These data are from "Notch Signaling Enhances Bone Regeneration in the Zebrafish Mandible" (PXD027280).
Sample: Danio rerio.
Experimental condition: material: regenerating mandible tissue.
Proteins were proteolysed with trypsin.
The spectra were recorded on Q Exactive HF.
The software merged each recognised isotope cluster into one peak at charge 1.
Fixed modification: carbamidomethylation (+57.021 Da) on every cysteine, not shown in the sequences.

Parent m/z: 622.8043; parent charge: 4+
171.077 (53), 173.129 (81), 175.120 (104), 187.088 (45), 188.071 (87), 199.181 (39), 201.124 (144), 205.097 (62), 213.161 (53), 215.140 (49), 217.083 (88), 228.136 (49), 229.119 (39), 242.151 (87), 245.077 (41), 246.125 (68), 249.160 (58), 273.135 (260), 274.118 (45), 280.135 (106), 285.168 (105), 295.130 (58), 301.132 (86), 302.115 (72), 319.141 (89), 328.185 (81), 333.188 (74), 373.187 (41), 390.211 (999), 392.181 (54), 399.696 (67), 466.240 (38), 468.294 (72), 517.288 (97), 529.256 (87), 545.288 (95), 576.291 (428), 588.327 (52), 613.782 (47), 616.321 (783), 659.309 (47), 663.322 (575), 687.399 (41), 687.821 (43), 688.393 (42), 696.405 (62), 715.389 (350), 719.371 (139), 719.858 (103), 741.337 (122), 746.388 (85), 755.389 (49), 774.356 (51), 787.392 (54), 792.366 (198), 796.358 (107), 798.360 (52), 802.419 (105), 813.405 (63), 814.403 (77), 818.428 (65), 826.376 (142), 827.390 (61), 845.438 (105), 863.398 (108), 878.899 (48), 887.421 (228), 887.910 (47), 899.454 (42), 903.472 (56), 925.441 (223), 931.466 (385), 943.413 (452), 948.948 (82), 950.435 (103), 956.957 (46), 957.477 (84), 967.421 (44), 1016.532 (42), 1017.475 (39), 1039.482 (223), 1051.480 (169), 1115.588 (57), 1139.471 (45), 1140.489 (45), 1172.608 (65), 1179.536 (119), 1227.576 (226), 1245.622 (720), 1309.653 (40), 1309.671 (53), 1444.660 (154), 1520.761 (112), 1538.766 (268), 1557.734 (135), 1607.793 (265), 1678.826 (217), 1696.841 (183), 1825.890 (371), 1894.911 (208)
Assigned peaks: y1 +R (175.120) | y3 +TG (333.188) | y4 +G (390.211) | y5 +W (576.291) | y6 +S (663.322) | y7 +E (792.366) | y8 +A (863.398) | y9 +S (950.435) | y10 +T (1051.480) | y11 +Q (1179.536) | y14 +AGH (1444.660) | y15 +L (1557.734) | y17(2+) +SE (887.421) | b2 +RQ (285.168) | b4 +PY (545.288) | b5 +A (616.321) | b6 +V (715.389) | b7 +S (802.419) | b8 +E (931.466) | b8(2+) (466.240) | b10 +LA (1115.588) | b11 +G (1172.608) | b12 +H (1309.671) | b13(2+) +Q (719.371) | b14 +T (1538.766) | b15(2+) +S (813.405) | b16 +A (1696.841) | b17 +E (1825.890) | b18(2+) +S (956.957) | y4-NH3 (373.187) | y5-NH3(2+) (280.135) | y7-H2O (774.356) | y17-NH3(2+) (878.899) | b14-H2O (1520.761) | b15-H2O (1607.793) | b16-H2O (1678.826) | b18-H2O (1894.911) | a4 (517.288) | a5 (588.327) | a6 (687.399) | a8 (903.472) | internal SE (217.083) | internal LAG (242.151) | internal SW-CO (246.125) | internal SW (274.118)
Possible peptides: {"RQPYAVSELAGHQTSAESWGTGR": "99%"}
Mods: none
Chemical formula: C106H162N34O36
Bond coverage: 19 of 22
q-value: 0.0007
Source protein: Ribosomal protein L4 (rpl4, Q7ZW95)
Protein's organism: Danio rerio
Observed mass: 2487.188 Da